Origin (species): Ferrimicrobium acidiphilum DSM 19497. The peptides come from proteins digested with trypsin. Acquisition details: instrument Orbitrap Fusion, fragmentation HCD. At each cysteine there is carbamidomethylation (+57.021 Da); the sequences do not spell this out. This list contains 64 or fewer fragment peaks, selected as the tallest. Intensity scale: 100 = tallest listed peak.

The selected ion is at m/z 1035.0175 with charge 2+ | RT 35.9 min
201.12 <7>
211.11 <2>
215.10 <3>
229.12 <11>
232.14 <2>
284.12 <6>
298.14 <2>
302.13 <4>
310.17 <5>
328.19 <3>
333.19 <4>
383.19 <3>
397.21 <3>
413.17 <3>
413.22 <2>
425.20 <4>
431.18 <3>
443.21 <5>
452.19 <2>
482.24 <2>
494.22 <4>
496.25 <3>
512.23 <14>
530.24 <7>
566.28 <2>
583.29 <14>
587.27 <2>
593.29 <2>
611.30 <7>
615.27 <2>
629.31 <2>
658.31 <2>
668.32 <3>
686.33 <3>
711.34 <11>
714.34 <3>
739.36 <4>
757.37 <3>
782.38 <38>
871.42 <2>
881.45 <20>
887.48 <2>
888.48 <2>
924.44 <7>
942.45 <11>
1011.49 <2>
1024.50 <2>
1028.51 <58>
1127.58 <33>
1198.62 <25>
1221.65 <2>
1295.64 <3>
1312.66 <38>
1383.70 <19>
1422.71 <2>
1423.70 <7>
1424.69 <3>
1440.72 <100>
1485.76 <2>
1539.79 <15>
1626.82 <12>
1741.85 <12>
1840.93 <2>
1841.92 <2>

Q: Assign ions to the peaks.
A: y2 = 232.14; y3 = 333.19; y4 = 496.25; y5 = 583.29; y6 = 711.34; y7 = 782.38; y8 = 881.45; y9 = 1028.51; y10 = 1127.58; y11 = 1198.62; y12 = 1312.66; y13 = 1383.70; y14 = 1440.72; y15 = 1539.79; y16 = 1626.82; y17 = 1741.85; y18 = 1840.93; b2 = 229.12; b3 = 328.19; b4 = 443.21; b5 = 530.24; b6 = 629.31; b7 = 686.33; b8 = 757.37; b9 = 871.42; b10 = 942.45; y9-NH3 = 1011.49; y12-NH3 = 1295.64; y14-H2O = 1422.71; y14-NH3 = 1423.70; b2-H2O = 211.11; b3-H2O = 310.17; b4-H2O = 425.20; b5-H2O = 512.23; b6-H2O = 611.30; b7-H2O = 668.32; b8-H2O = 739.36; b10-H2O = 924.44; b11-NH3 = 1024.50; a2 = 201.12; VD internal = 215.10; VDS-H2O internal = 284.12; VDS internal = 302.13; y18 iso1 = 1841.92

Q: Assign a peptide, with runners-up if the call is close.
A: EVVDSVGANAVFVAQSYTGR
Match confidence: high

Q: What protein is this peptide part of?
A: Electron transfer flavoprotein subunit alpha (etfA, A0A0D8FSW0), residues 79 to 98.